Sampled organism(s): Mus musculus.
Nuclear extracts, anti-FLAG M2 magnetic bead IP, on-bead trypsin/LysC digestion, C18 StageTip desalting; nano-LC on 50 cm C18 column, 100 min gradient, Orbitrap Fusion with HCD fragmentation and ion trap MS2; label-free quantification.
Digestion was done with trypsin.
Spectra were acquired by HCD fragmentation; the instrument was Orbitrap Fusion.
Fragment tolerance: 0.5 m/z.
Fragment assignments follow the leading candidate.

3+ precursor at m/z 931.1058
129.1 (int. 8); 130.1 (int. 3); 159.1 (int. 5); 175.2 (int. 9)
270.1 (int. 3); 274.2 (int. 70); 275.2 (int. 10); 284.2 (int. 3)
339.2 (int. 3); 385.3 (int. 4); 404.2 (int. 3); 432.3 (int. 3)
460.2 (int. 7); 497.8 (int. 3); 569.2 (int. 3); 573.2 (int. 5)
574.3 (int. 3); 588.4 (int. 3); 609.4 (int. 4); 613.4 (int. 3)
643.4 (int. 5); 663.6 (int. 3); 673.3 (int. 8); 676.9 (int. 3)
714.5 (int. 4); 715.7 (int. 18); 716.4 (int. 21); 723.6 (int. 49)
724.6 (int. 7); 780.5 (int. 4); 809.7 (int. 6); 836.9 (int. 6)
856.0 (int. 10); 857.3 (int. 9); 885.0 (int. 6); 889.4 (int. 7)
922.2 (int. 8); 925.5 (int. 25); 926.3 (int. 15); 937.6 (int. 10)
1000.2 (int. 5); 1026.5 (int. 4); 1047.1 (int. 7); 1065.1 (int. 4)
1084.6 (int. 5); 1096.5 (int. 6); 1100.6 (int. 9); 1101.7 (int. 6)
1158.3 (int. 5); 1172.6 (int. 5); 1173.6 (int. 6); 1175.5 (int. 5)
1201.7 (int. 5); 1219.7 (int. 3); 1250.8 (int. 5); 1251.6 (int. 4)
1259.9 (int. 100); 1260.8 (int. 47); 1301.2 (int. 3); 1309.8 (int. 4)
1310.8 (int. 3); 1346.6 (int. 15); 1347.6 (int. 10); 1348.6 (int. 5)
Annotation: y1 175.2 | y5 573.2 | y13++ 723.6 | y15++ 809.7 | y20+++ 716.4 | b4 460.2 | b13 1346.6 | b15++ 780.5 | b16++ 836.9 | y13-H2O++ 714.5 | y18-H2O++ 922.2 | y2 or b3 274.2 | y23++ or b24++ 1259.9 | prec-H2O+++ 925.5 | Imm-W 159.1 | y5 M+1 574.3 | b13 M+1 1347.6
Putative IDs:
1. [+42.0106]-SSGWADERGGEGDGRIYVGNLPSDVR (prob. 0.99)
Chemical formula: C117H179N37O43
Calculated mass: 2790.2957 Da
Mass error: -0.1 ppm
Intensity explained: 54%
Cleavages seen: 8 of 25
Source protein: Serine/arginine-rich splicing factor 9 (Srsf9, Q9D0B0)
Residues: 2-27
Neutral mass: 2790.296 Da